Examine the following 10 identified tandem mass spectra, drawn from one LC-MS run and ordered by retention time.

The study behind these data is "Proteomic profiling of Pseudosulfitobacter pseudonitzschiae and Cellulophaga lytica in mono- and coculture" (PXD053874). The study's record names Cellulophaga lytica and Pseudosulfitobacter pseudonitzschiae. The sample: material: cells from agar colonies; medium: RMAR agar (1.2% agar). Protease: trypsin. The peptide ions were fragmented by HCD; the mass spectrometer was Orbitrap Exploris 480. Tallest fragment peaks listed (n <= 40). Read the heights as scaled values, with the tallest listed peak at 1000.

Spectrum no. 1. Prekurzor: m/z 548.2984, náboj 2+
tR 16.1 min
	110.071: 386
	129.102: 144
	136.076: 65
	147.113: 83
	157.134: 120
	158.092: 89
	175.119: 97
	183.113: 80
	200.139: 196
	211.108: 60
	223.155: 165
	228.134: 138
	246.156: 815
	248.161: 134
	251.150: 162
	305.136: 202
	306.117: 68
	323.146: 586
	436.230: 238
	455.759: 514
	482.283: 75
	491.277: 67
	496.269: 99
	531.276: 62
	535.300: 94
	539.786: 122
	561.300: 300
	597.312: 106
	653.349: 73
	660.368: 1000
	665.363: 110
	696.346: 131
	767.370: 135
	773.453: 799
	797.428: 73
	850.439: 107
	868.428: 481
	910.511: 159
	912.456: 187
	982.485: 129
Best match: NAHIVSLDAR
Est. probability: 99%
Not ruled out: none
PTMs: none | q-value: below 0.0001 | Taxon: Cellulophaga lytica
What each peak is: 110.07 imm. H | 158.09 a2 | 175.12 y1 | 223.16 internal-HI-CO | 246.16 y2 | 251.15 internal-HI | 305.14 b3-H2O | 306.12 b3-NH3 | 323.15 b3 | 436.23 b4 | 455.76 y8++ | 491.28 y9++ | 535.30 b5 | 539.79 precursor-NH3++ | 561.30 y5 | 660.37 y6 | 773.45 y7 | 850.44 b8 | 910.51 y8

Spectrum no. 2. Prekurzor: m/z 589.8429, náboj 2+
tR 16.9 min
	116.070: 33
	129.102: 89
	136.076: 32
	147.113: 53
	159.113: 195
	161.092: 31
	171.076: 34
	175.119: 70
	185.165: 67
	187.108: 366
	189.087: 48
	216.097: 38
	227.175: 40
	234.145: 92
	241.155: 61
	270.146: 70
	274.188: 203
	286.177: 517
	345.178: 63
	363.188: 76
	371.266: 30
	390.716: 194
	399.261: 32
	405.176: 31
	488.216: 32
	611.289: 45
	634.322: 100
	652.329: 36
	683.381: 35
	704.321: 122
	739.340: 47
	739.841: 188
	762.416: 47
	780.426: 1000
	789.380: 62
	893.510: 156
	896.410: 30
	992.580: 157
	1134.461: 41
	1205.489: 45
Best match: SVVIPGSYTKK
Est. probability: 99%
Not ruled out: none
PTMs: none | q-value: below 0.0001 | Taxon: Cellulophaga lytica
What each peak is: 129.10 y1-H2O | 136.08 imm. Y | 147.11 y1 | 159.11 a2 | 187.11 b2 | 286.18 b3 | 371.27 a4 | 390.72 y7++ | 399.26 b4 | 405.18 internal-PGSY | 634.32 internal-PGSYTK | 762.42 y7-H2O | 780.43 y7 | 893.51 y8 | 992.58 y9

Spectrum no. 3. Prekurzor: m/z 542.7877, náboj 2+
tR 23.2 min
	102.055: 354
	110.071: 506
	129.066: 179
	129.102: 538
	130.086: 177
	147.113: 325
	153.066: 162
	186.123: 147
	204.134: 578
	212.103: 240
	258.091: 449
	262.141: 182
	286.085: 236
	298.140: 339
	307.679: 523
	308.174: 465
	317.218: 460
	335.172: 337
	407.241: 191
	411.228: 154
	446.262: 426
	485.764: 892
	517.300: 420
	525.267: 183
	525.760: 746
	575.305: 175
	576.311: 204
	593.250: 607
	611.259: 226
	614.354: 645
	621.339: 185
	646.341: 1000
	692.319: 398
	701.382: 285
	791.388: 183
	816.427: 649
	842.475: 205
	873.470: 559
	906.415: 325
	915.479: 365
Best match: NPGGIAEALDK
Est. probability: 99%
Not ruled out: none
PTMs: none | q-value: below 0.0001 | Taxon: Cellulophaga lytica
What each peak is: 102.06 imm. E | 129.10 y1-H2O | 130.09 y1-NH3 | 147.11 y1 | 212.10 b2 | 262.14 y2 | 446.26 y4 | 485.76 y10++ | 525.27 internal-PGGIAE | 575.31 y5 | 646.34 y6 | 873.47 y9

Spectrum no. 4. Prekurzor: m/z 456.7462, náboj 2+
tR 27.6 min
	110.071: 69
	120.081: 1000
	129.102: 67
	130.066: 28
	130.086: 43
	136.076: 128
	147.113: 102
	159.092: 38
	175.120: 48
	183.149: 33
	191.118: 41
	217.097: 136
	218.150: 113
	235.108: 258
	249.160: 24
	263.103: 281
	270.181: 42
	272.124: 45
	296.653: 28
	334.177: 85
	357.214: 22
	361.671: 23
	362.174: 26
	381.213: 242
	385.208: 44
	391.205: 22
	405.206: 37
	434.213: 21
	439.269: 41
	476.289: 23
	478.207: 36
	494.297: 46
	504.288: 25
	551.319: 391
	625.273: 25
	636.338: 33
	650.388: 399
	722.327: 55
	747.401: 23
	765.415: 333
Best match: FDVGIYAK
Est. probability: 99%
Not ruled out: none
PTMs: none | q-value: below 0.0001 | Taxon: Cellulophaga lytica
What each peak is: 120.08 imm. F | 129.10 y1-H2O | 130.09 y1-NH3 | 136.08 imm. Y | 147.11 y1 | 218.15 y2 | 235.11 a2 | 263.10 b2 | 270.18 internal-VGI | 272.12 internal-DVG | 334.18 a3 | 362.17 b3 | 381.21 y3 | 385.21 internal-DVGI | 476.29 y4-H2O | 494.30 y4 | 551.32 y5 | 650.39 y6 | 747.40 y7-H2O | 765.42 y7

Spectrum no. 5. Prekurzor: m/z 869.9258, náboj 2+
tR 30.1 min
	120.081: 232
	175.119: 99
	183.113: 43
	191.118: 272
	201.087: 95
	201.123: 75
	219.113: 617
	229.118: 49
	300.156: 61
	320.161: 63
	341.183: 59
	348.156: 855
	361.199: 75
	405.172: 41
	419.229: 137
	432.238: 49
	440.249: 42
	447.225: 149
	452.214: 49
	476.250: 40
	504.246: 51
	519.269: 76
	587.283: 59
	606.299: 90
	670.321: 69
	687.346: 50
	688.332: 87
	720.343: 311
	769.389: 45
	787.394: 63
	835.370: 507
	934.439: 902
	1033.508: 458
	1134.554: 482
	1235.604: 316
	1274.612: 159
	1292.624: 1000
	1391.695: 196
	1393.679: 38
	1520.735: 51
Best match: FAEVGTTVVDNSSAWR
Est. probability: 99%
Not ruled out: none
PTMs: none | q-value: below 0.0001 | Taxon: Cellulophaga lytica
What each peak is: 120.08 imm. F | 175.12 y1 | 183.11 internal-TV-H2O | 191.12 a2 | 201.09 internal-AE | 201.12 internal-TV | 219.11 b2 | 229.12 internal-EV | 300.16 internal-AEV | 320.16 a3 | 348.16 b3 | 361.20 y2 | 419.23 a4 | 432.24 y3 | 447.23 b4 | 476.25 a5 | 504.25 b5 | 519.27 y4 | 587.28 b6-H2O | 606.30 y5 | 687.35 y13-H2O++ | 688.33 b7-H2O | 720.34 y6 | 787.39 b8-H2O | 835.37 y7 | 934.44 y8 | 1033.51 y9 | 1134.55 y10 | 1235.60 y11 | 1274.61 y12-H2O | 1292.62 y12 | 1391.70 y13 | 1520.74 y14

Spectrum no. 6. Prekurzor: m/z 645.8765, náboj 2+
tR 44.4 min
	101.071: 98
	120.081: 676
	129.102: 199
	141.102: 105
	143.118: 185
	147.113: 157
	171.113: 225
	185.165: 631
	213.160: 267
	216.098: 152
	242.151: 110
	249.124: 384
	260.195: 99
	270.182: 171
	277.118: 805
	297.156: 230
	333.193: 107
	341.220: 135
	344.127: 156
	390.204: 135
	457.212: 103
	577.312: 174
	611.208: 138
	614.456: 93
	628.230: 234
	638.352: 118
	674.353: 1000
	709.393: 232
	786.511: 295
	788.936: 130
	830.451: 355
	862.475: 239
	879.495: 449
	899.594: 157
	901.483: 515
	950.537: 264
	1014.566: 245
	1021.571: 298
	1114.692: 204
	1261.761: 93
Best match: GIVAAGIASLFGSK
Est. probability: 99%
Not ruled out: none
PTMs: none | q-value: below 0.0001 | Taxon: Cellulophaga lytica
What each peak is: 120.08 imm. F | 129.10 y1-H2O | 143.12 a2 | 147.11 y1 | 171.11 b2 | 242.15 internal-VAA | 270.18 b3 | 341.22 b4 | 638.35 y6 | 709.39 y7 | 862.48 y9-NH3 | 879.50 y9 | 950.54 y10 | 1021.57 y11

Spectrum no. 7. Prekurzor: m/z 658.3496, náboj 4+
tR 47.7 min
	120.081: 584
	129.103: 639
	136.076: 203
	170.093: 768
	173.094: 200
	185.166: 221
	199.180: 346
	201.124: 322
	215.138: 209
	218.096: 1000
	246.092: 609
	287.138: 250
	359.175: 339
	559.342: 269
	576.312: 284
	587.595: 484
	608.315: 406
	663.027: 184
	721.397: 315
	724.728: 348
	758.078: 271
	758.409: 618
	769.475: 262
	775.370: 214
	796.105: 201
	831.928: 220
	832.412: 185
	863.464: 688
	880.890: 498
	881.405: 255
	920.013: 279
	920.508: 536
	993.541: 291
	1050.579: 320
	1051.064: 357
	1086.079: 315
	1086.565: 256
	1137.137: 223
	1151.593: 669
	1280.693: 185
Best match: NMITANFINGFKKPFWLFNTAR
Est. probability: 90%
Not ruled out: none
PTMs: none | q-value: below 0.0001 | Taxon: Cellulophaga lytica
What each peak is: 120.08 imm. F | 173.09 internal-TA | 215.14 internal-IT | 218.10 a2 | 246.09 b2 | 287.14 internal-TAN | 359.18 b3 | 576.31 y9++ | 608.32 y5 | 721.40 y6 | 758.08 y19+++ | 758.41 y19+++ iso1 | 863.46 y14++ | 920.01 y15++ | 920.51 y15++ iso1 | 993.54 y16++ | 1050.58 y17++ | 1086.08 y18++ | 1151.59 y9

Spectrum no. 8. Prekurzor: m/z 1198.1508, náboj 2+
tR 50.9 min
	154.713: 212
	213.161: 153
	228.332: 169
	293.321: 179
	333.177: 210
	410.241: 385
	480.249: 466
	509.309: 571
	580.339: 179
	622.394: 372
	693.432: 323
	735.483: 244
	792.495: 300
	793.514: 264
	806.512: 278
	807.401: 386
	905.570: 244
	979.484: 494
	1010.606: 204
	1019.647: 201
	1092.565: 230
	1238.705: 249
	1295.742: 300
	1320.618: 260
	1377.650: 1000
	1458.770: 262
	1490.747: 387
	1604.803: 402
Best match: LVAPALQVLLGGGNLGDGNGVFADK
Est. probability: 90%
Not ruled out: none
PTMs: none | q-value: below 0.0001 | Taxon: Cellulophaga lytica
What each peak is: 213.16 b2 | 333.18 y3 | 410.24 internal-PALQ | 480.25 y4 | 509.31 internal-PALQV | 622.39 internal-PALQVL | 693.43 b7 | 792.50 b8 | 807.40 y8 | 905.57 b9 | 1320.62 y14 | 1377.65 y15 | 1490.75 y16

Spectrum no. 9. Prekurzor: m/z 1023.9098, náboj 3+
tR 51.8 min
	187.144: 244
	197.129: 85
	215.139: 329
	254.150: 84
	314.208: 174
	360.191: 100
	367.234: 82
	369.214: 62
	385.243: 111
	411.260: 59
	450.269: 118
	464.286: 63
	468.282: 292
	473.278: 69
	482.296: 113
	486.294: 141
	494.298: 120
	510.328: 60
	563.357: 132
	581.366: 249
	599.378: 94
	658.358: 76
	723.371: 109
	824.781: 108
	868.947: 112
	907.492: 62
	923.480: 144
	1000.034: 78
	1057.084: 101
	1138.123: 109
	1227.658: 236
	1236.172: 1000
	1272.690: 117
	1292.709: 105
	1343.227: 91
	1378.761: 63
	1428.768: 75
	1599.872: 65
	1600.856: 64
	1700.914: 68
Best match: TLVATLPVYLNALTGNGVHLVTVNDYLAK
Est. probability: 99%
Not ruled out: none
PTMs: none | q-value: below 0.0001 | Taxon: Cellulophaga lytica
What each peak is: 187.14 a2 | 197.13 b2-H2O | 215.14 b2 | 314.21 b3 | 360.19 internal-PVY | 367.23 b4-H2O | 385.24 b4 | 411.26 internal-TLPV | 468.28 b5-H2O | 473.28 internal-LPVY | 486.29 b5 | 494.30 y4 | 581.37 b6-H2O | 599.38 b6 | 658.36 internal-PVYLNA | 723.37 y6 | 907.49 y17++ | 923.48 y8 | 1000.03 y19++ | 1138.12 y21++ | 1227.66 y23-NH3++ | 1236.17 y23++ | 1272.69 y11 | 1292.71 y24++ | 1343.23 y25++ | 1378.76 y26++ | 1428.77 y13 | 1599.87 y15 | 1700.91 y16

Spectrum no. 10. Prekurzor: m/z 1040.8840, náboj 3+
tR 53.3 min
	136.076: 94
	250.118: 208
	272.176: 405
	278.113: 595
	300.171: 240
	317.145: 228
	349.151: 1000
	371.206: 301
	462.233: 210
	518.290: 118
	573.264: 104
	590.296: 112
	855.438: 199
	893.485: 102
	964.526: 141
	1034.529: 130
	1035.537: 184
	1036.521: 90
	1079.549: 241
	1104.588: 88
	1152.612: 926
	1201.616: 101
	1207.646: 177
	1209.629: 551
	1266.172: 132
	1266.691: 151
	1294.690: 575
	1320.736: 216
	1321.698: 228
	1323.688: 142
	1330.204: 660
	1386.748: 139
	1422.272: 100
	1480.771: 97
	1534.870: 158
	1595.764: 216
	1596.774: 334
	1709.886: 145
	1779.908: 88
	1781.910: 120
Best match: NYAIAGLNPSDIEDITILKDAAATAIYGAR
Est. probability: 90%
Not ruled out: none
PTMs: none | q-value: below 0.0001 | Taxon: Cellulophaga lytica
What each peak is: 136.08 imm. Y | 250.12 a2 | 278.11 b2 | 349.15 b3 | 462.23 b4 | 573.26 b6-NH3 | 590.30 b6 | 893.49 y9 | 964.53 y10 | 1079.55 y11 | 1152.61 y22++ | 1207.65 y12 | 1209.63 y23++ | 1266.17 y24++ | 1294.69 y25++ | 1320.74 y13 | 1321.70 y26-NH3++ | 1330.20 y26++ | 1386.75 y27++ | 1422.27 y28++ | 1534.87 y15